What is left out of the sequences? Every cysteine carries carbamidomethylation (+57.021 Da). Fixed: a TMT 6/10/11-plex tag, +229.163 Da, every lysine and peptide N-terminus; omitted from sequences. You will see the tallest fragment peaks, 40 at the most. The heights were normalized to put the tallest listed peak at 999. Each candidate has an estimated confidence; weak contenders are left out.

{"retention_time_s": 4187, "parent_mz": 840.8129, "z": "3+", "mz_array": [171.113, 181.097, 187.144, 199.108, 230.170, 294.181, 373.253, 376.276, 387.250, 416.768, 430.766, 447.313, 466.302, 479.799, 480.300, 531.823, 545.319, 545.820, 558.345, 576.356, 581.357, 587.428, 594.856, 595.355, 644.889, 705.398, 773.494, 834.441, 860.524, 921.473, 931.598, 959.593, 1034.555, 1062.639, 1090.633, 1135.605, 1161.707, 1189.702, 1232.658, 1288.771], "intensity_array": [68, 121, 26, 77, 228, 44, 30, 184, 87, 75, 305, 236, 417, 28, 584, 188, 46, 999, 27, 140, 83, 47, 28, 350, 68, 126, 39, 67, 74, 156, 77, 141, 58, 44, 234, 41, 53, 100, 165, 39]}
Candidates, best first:
* KGESVMVVPTLSEEEAK (prob. 99%)
Chemical formula: C102[13C]12H193N22[15N]3O35S
Theoretical neutral mass: 2519.4125 Da
Precursor error: +1.7 ppm
Intensity explained: 84%
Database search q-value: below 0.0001
Protein match: Peroxiredoxin-6 (Prdx6, O08709)
Species: Mus musculus
Observed mass: 2519.417 Da
Annotation: 545.82 = b6++; 480.30 = b5++; 595.36 = b7++; 430.77 = b4++; 447.31 = y2; 1090.63 = b6; 230.17 = tag ion; 376.28 = y1; 1232.66 = y9; 921.47 = y6; 959.59 = b5; 576.36 = y3; 705.40 = y4; 181.10 = int PT-H2O; 1189.70 = b7; 387.25 = b3++; 931.60 = a5; 199.11 = int PT; 860.52 = b4; 171.11 = int PT-CO; 644.89 = b8++; 834.44 = y5; 1034.56 = y7; 1161.71 = a7; 587.43 = b1; 1062.64 = a6; 1135.61 = y8; 773.49 = b3; 1288.77 = b8; 558.35 = y3-H2O

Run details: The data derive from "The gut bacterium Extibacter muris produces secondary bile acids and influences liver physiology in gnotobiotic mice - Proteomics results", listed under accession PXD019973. Sample source (organism): Mus musculus. Sample details: material: liver. The proteins were cleaved with trypsin. Mass spectrometer used: Q Exactive HF.